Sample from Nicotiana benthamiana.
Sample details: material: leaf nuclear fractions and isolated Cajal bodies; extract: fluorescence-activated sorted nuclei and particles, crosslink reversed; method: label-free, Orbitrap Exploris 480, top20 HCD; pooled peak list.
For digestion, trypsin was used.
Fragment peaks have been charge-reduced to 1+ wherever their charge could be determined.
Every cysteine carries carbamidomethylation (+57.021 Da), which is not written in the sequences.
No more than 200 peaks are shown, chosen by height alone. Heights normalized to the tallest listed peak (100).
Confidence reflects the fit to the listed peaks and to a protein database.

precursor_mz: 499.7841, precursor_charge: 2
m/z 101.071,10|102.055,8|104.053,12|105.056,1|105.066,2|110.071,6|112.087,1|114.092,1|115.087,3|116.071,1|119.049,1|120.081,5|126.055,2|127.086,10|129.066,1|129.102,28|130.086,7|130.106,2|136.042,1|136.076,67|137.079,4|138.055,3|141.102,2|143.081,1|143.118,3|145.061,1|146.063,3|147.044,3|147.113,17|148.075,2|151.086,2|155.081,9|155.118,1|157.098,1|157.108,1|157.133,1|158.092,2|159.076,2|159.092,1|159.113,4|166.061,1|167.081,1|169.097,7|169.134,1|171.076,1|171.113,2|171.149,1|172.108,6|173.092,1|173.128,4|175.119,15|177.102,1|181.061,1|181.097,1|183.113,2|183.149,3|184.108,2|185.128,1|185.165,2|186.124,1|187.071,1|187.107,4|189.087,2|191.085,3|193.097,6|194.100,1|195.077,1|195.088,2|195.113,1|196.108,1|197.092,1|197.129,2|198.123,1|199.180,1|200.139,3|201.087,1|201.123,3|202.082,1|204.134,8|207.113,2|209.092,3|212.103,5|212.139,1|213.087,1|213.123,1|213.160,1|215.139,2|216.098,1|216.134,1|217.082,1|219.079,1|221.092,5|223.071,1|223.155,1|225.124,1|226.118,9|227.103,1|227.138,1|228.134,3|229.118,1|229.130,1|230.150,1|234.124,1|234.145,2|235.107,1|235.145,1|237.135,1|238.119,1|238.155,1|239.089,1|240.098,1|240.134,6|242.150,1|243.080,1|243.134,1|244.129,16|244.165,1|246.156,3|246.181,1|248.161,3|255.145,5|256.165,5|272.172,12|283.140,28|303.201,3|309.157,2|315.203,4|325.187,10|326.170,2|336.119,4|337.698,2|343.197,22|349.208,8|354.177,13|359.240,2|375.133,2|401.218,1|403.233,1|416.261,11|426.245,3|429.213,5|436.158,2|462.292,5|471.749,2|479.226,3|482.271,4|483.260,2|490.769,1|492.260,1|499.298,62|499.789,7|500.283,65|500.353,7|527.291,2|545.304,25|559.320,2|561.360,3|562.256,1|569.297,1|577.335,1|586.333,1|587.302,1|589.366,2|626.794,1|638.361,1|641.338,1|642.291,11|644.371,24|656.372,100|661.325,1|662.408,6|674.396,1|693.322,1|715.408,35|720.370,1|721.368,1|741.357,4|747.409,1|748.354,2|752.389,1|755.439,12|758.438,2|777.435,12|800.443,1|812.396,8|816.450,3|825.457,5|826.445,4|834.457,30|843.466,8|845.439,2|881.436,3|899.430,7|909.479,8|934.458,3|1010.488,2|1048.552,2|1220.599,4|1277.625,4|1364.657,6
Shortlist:
1. DKVPSLSPR, 99%
Chemical formula: C43H75N13O14 | Calculated mass: 997.5556 Da | Precursor error: -2.0 ppm | Share of listed intensity explained: 20% | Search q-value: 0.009 | Order taken from the database: D1-K2, S5-S7
Interpreted peaks:
112.09,imm(R-NH3)
157.11,y1-H2O
158.09,y1-NH3
175.12,y1
216.13,a2
226.12,b2-H2O
227.10,b2-NH3
228.13,y4-NH3++
244.13,b2
255.15,y2-NH3
272.17,y2
315.20,a3
325.19,b3-H2O
326.17,b3-NH3
343.20,b3
559.32,y5
638.36,y6-H2O
656.37,y6
755.44,y7